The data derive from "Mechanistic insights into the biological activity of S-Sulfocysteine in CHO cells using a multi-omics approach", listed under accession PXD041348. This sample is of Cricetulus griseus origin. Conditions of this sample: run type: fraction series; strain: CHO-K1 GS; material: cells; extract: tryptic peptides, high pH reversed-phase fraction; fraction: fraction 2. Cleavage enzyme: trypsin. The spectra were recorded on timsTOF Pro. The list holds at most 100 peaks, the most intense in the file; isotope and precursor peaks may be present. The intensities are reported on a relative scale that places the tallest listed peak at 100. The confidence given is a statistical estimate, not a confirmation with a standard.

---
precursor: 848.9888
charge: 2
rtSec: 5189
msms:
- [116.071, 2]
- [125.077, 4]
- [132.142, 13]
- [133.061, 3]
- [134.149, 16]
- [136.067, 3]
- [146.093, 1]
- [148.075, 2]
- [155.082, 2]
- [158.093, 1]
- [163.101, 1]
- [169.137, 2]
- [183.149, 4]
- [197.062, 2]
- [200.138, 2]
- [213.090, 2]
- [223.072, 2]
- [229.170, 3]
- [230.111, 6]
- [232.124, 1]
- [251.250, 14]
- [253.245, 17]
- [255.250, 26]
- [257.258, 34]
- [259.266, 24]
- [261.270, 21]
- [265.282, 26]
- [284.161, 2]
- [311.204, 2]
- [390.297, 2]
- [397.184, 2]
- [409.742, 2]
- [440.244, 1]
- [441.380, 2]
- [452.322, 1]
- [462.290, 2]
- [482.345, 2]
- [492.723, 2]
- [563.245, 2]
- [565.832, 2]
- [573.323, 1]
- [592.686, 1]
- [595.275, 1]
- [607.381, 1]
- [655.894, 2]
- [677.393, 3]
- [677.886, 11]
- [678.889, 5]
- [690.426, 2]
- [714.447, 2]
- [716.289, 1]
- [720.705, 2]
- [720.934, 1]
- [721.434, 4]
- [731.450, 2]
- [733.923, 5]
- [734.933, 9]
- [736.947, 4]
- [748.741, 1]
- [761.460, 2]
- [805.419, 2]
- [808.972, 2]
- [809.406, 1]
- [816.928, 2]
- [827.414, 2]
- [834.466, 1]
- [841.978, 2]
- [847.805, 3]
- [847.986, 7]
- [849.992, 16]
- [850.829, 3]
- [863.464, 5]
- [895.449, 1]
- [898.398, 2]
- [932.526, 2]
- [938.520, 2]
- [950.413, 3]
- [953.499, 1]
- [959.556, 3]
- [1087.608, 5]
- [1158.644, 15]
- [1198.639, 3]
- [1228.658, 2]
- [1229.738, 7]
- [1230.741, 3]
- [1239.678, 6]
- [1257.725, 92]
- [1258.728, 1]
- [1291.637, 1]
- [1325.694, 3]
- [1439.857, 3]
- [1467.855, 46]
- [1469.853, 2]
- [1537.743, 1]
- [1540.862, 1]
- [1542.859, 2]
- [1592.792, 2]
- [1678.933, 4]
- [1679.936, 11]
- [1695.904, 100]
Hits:
1) [+304.2071]-RQEQIQAVPIPN: strong
Elemental formula: C68[13C]7H126N20[15N]2O22
Calculated mass: 1695.9593 Da
Precursor error: +2.2 ppm
Share of listed intensity explained: 32%
Measured neutral mass: 1695.963 Da
Termini: one end was not made by the enzyme
Marked peaks:
m/z 1257.725: b8
m/z 1467.855: b10
m/z 134.149: reporter ion
m/z 1158.644: b7
m/z 132.142: reporter ion
m/z 677.886: b9 2+
m/z 1239.678: b8-H2O
m/z 230.111: y2
m/z 1087.608: b6
m/z 1439.857: a10
m/z 959.556: b5
m/z 690.426: a3
m/z 213.090: y2-NH3
m/z 1258.728: b8 M+1
m/z 834.466: y8-NH3
m/z 440.244: y4